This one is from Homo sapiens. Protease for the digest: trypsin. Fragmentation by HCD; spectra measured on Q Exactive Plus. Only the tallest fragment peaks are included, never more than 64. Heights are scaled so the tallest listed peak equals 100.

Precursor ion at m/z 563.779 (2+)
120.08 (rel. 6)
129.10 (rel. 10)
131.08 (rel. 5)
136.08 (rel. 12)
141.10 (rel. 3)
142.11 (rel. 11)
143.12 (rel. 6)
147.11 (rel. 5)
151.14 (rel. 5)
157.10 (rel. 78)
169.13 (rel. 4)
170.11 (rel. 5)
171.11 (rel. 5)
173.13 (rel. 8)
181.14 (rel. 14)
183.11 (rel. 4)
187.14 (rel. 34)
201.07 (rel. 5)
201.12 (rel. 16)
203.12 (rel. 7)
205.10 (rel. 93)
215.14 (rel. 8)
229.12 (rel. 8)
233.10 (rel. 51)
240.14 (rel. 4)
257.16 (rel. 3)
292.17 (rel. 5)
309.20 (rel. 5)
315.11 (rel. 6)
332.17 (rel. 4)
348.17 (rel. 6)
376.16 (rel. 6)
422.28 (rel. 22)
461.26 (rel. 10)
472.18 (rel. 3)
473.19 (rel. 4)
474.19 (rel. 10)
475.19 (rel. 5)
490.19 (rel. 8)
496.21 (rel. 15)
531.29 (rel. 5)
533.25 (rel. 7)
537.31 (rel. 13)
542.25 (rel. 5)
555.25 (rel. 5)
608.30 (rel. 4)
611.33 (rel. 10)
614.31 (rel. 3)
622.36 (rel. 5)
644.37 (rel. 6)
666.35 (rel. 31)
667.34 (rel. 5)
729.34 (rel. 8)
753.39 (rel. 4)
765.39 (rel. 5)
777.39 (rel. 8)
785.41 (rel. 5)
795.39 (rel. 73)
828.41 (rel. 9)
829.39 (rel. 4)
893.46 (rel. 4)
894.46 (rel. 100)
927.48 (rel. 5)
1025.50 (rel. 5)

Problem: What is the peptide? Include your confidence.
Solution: TMVEEDLQR[Label:13C(6)]
How sure: 0.99

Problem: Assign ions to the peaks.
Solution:
181.14 y1
309.20 y2
422.28 y3
537.31 y4
666.35 y5
795.39 y6
894.46 y7
1025.50 y8
233.10 b2
332.17 b3
292.17 y2-NH3
777.39 y6-H2O
205.10 a2
201.12 internal VE-CO
229.12 internal VE

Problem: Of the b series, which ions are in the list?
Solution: b2 and b3.

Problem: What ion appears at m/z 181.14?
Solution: Ion: y1. m/z: 181.14. Corresponds to the last residue (R), charge 1+.